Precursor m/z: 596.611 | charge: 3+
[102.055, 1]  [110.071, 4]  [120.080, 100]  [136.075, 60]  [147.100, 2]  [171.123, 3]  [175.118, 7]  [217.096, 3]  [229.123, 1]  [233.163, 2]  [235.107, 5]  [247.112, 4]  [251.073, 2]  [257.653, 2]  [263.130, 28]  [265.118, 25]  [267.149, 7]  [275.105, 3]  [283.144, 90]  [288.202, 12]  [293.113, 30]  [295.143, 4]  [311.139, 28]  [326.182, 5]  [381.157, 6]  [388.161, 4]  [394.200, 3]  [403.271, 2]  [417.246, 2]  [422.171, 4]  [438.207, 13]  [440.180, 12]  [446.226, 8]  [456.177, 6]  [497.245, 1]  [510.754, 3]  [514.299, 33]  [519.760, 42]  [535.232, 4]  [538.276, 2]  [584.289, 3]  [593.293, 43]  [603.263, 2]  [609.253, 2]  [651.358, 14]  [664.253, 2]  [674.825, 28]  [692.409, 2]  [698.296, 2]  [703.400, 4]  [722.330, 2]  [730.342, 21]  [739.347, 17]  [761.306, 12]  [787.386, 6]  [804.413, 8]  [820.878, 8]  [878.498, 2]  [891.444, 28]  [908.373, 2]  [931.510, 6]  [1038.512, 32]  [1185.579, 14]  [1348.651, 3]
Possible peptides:
1) FYEYFFSH[Oxidation]HPELR (prob. 90%)
Mods: oxidation on H8; Molecular formula: C87H110N20O22; Monoisotopic mass: 1786.8104 Da; Intensity explained: 87%; Source protein: GLOBIN domain-containing protein (HPBE_LOCUS7986, A0A183FL83); Protein positions: 22-34; Order taken from the database: none
Peak identities: {"immonium F": 120.080, "a2": 283.144, "immonium Y": 136.075, "y9 2+": 593.293, "y8 2+": 519.760, "y4": 514.299, "y8": 1038.512, "internal-YE": 293.113, "y7": 891.444, "y10 2+": 674.825, "b2": 311.139, "internal-YE-CO": 265.118, "y11-H2O 2+": 730.342, "y11 2+": 739.347, "y9": 1185.579, "y5": 651.358, "y2": 288.202, "b3": 440.180, "y7 2+": 446.226, "y12 2+": 820.878, "y6": 804.413, "internal-FF-CO": 267.149, "y1": 175.118, "y6-NH3": 787.386, "internal-YEY": 456.177, "internal-FS": 235.107, "y5 2+": 326.182, "internal-FFSH[Oxidation]": 535.232, "b3-H2O": 422.171, "immonium H": 110.071, "internal-FF": 295.143, "internal-FSH[Oxidation]": 388.161, "internal-YE-H2O": 275.105, "y9-H2O 2+": 584.289, "internal-FS-H2O": 217.096, "y10": 1348.651, "y6-NH3 2+": 394.200, "y8-H2O 2+": 510.754, "y3": 417.246, "y4 2+": 257.653, "immonium E": 102.055}

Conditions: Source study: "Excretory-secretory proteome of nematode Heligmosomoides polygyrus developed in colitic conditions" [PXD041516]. Organism(s): Heligmosomoides polygyrus bakeri. Sample details: material: excretory-secretory products; time: L4 stage (6 days post infection). Enzymatic digestion was performed using trypsin. Data acquired on LTQ Orbitrap Elite.